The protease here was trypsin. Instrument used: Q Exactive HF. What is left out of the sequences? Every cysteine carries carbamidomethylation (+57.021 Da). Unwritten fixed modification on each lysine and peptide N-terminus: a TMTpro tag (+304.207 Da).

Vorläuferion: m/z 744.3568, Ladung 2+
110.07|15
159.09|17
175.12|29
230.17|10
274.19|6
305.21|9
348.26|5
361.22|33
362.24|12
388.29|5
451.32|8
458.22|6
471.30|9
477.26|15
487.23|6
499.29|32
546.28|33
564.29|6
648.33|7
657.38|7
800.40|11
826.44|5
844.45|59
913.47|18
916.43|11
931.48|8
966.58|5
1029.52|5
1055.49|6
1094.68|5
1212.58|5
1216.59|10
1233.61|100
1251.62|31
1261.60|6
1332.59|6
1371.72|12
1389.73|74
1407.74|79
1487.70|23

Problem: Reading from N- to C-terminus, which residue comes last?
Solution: Arginine, written R.

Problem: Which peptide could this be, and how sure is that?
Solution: GDS[+79.9663]PVTADVSR, probability 0.99

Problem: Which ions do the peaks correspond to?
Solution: {"844.45": "y8", "361.22": "y3", "546.28": "b3-H3PO4", "175.12": "y1", "1487.70": "precursor", "913.47": "y9-H3PO4", "477.26": "b2", "362.24": "b1", "305.21": "tag ion", "648.33": "y6", "1029.52": "b8-H3PO4", "826.44": "y8-H2O"}

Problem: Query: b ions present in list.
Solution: b1 and b2.

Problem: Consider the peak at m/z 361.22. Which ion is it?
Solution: Assignment for m/z 361.22: y3, i.e. the last 3 residues (VSR), charge 1+.

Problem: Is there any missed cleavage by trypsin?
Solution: There are none.